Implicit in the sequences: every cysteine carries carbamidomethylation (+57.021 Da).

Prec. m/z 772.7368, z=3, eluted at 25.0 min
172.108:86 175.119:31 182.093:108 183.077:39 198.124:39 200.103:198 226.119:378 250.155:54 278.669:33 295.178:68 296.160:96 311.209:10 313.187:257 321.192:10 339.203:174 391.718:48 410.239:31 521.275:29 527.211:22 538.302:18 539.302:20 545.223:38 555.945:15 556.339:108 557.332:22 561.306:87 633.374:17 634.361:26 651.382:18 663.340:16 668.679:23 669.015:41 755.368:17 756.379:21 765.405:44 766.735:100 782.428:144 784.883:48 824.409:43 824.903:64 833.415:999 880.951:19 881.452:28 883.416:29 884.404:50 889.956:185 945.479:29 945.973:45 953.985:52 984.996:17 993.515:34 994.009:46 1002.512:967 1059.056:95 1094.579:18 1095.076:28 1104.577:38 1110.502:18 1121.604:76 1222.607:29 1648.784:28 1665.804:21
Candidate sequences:
1. QALPQLPGSSSEPLEPEPGRAR (very strong, 99%)
Modified residues: none
Molecular formula: C99H162N30O34
Intensity explained: 95%
Cleavages seen: 12 of 21
Source protein: Prolyl hydroxylase EGLN2 (EGLN2, Q96KS0)
Protein positions: 12-33
Neutral mass: 2315.189 Da
Stretches of unproven order: S9-E12, P13-E15, P16-E17, P18-A21
Annotated peaks:
833.415	y16(2+)
1002.512	y19(2+)
226.119	internal PQ
313.187	b3
200.103	b2
889.956	y17(2+)
339.203	internal LPQ
782.428	y7
182.093	b2-H2O
556.339	y5
766.735	prec-H2O(3+)
296.160	b3-NH3
1059.056	y20(2+)
561.306	y10(2+)
172.108	a2
1121.604	y10
295.178	b3-H2O
824.903	y16-NH3(2+)
953.985	y18(2+)
391.718	y7(2+)
784.883	y15(2+)
994.009	y19-NH3(2+)
945.973	y18-NH3(2+) isotope
765.405	y7-NH3
824.409	y16-H2O(2+)
669.015	y19(3+) isotope
198.124	internal PQ-CO
183.077	b2-NH3
545.223	internal PGSSSE
1104.577	y10-NH3
993.515	y19-H2O(2+)
278.669	y5(2+)
175.119	y1
410.239	b4
521.275	b5-NH3
945.479	y18-NH3(2+)
1095.076	y21(2+) isotope
1648.784	y16-NH3
881.452	y17-NH3(2+)
634.361	b6-NH3
668.679	y19(3+)
1665.804	y16
756.379	y14(2+)
539.302	y5-NH3
880.951	y17-H2O(2+)
1094.579	y21(2+)
538.302	b5
651.382	b6
633.374	b6-H2O
663.340	internal PLEPEP

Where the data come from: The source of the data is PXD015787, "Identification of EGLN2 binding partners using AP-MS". The origin of the sample is Homo sapiens. The peptides come from proteins digested with trypsin. Acquired on Q Exactive with HCD.